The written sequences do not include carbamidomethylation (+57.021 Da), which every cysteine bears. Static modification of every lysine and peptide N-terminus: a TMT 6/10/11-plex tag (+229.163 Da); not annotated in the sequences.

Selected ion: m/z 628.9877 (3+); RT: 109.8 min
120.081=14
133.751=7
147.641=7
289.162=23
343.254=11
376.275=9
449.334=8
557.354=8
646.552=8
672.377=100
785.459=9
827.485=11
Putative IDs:
1. LVDDIVSDTFFDNR: 0.90
PTMs: only the fixed ones
Precursor error: -2.9 ppm
Intensity explained: 77%
From protein: ferroxidase (cp, Q7ZU12)
Residues: 400-413
Observed mass: 1883.941 Da
Order taken from the database: V2-D3, V6-D12, N13-R14
Fragment annotation: 120.081 is Imm-F | 289.162 is y2 | 343.254 is b1 | 557.354 is b3 | 672.377 is b4 | 785.459 is b5

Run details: The sample was taken from Danio rerio. Experimental condition: material: liver; time: 21 days exposure. Proteolysis: trypsin. Measurements were performed with Q Exactive as the instrument.